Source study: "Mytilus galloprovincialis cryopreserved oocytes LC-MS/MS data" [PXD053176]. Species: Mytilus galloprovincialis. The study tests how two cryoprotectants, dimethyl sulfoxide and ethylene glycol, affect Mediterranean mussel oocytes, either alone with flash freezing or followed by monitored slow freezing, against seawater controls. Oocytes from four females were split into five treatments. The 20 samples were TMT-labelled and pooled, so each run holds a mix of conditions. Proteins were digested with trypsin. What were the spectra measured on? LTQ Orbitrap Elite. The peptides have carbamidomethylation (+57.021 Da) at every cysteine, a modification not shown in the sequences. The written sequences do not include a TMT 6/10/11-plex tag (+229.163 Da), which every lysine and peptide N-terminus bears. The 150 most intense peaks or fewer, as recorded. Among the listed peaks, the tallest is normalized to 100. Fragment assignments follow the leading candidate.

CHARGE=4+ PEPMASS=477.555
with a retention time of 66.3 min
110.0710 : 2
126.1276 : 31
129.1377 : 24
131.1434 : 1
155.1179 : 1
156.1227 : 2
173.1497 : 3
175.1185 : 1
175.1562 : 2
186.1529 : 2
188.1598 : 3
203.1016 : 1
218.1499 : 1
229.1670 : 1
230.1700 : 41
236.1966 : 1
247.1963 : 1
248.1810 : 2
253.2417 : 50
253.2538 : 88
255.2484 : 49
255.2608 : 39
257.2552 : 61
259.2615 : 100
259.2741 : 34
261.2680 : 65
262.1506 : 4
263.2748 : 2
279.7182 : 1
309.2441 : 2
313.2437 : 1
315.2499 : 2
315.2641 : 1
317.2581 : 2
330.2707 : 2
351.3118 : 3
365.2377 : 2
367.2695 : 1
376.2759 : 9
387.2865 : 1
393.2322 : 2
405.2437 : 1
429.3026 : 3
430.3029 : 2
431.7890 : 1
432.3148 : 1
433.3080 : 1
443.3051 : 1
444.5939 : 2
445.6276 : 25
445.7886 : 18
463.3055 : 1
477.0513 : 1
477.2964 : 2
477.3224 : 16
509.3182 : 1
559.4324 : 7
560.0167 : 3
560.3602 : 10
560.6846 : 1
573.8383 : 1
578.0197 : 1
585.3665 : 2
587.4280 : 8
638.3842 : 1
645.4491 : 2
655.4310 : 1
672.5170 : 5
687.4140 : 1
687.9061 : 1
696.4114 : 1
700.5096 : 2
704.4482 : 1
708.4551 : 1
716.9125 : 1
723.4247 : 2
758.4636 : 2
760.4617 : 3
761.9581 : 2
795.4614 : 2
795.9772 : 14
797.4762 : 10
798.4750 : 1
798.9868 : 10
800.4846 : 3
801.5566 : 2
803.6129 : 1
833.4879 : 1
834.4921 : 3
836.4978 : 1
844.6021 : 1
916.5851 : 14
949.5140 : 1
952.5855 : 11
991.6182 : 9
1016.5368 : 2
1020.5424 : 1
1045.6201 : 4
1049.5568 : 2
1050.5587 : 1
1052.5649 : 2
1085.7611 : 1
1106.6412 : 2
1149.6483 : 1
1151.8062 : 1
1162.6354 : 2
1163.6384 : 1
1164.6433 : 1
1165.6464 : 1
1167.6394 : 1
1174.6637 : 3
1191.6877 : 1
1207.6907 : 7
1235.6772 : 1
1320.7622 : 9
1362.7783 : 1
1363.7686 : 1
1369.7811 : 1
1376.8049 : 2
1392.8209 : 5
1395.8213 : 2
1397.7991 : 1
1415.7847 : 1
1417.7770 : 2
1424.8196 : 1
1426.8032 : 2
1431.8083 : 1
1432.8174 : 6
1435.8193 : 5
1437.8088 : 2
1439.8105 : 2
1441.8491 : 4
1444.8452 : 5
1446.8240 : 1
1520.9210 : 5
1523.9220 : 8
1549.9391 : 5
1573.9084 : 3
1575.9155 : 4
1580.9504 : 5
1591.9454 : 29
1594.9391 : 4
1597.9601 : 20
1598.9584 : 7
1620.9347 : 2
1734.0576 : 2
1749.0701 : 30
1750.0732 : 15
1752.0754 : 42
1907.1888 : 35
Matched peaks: 126.1276 is reporter; 129.1377 is reporter; 131.1434 is reporter; 230.1700 is cleaved tag; 367.2695 is y2++; 376.2759 is y1; 431.7890 is y3++; 559.4324 is a1; 587.4280 is b1; 672.5170 is a2; 700.5096 is b2; 801.5566 is b3; 916.5851 is b4; 991.6182 is y4; 1045.6201 is b5; 1106.6412 is y5; 1174.6637 is b6; 1207.6907 is y6; 1320.7622 is y7; 1907.1888 is prec
Proposed peptide: KITDEEKK, 0.90
Chemical formula: C74[13C]16H155N15[15N]4O24 | Calculated monoisotopic mass: 1906.1911 Da | Explained intensity: 18% | Bonds covered: 7 of 7 | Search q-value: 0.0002 | Protein match: 60S ribosomal protein L13 (MGAL_10B004683, A0A8B6C827) | Residues: 168-175 | Order taken from the database: none